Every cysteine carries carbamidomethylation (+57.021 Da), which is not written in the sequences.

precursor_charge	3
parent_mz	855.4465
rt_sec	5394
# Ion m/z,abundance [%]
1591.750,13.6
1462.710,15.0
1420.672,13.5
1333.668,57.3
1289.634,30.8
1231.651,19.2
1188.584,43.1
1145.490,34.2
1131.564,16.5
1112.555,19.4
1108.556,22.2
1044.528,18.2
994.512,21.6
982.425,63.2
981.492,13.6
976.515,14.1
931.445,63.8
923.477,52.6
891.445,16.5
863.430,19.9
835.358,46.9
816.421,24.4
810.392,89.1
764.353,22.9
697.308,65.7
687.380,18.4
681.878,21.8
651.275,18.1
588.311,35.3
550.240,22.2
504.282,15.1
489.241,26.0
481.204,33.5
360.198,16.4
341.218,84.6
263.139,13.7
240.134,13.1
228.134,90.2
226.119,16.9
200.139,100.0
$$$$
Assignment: NLIYVLEKEEPQNAIIFCNTR (near certain, 99%)
Molecular formula: C114H182N30O35S; Error: +2.8 ppm; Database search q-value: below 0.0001; Source protein: ATP-dependent helicase, DEAD/DEAH-box family (dedA, Q1D015); Residues: 258-278; Organism: Myxococcus xanthus; Measured neutral mass: 2563.318 Da; Order not shown by the fragments: N1-L2, L6-K8, P11-Q12, C18-R21
Peaks accounted for: 550.24 = y4, 697.31 = y5, 810.39 = y6, 923.48 = y7, 994.51 = y8, 1108.56 = y9, 1333.67 = y11, 1462.71 = y12, 1591.75 = y13, 981.49 = y16^2, 1112.56 = y18^2, 228.13 = b2, 341.22 = b3, 504.28 = b4, 1231.65 = b10, 200.14 = a2, 226.12 = internal-PQ, 263.14 = internal-YV
Likely co-fragmented peptide: HDDIPEGAFYMTGSIDEVVENAR (3+), giving 360.20 = y3, 481.20 = b4, 489.24 = y4, 588.31 = y5, 687.38 = y6, 816.42 = y7, 835.36 = b8, 931.45 = y8, 982.43 = b9, 1044.53 = y9, 1131.56 = y10, 1145.49 = b10, 1188.58 = y11, 1289.63 = y12, 1420.67 = y13

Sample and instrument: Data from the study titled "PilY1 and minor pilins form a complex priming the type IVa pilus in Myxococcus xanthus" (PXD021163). Material from Myxococcus xanthus DK 1622 was analysed. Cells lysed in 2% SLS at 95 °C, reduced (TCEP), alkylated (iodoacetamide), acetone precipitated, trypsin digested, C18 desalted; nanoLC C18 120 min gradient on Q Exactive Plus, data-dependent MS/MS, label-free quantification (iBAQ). The sample: strain: DK1622 derivative. The protease used was trypsin.